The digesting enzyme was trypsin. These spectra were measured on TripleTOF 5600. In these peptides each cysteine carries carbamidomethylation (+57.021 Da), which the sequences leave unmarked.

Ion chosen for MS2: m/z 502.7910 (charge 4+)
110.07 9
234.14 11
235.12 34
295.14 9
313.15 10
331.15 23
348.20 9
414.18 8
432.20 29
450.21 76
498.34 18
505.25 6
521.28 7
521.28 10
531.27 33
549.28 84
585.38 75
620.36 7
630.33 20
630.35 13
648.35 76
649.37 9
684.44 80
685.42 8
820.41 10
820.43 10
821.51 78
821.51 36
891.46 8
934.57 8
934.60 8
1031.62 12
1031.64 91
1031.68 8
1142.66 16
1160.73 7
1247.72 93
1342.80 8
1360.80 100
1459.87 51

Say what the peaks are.
498.34 y_4, 585.38 y_5, 684.44 y_6, 821.51 y_7, 934.60 y_8, 1031.64 y_9, 1247.72 y_11, 1360.80 y_12, 1459.87 y_13, 235.12 b_2, 450.21 b_4, 549.28 b_5, 648.35 b_6, 1142.66 y_10-H2O, 1342.80 y_12-H2O, 331.15 b_3-H2O, 432.20 b_4-H2O, 531.27 b_5-H2O, 521.28 a_5, 295.14 internal-PNT-H2O, 313.15 internal-PNT, 110.07 imm(H)

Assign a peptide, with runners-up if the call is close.
HPNTVVLSEPIHVSPLIR
P(correct): 0.99

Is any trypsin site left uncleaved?
The peptide contains none.

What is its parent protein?
ATP synthase F(0) complex subunit e, mitochondrial (A0AAF5D8R5), residues 10 to 27; it is shared, with other genes numbering 1.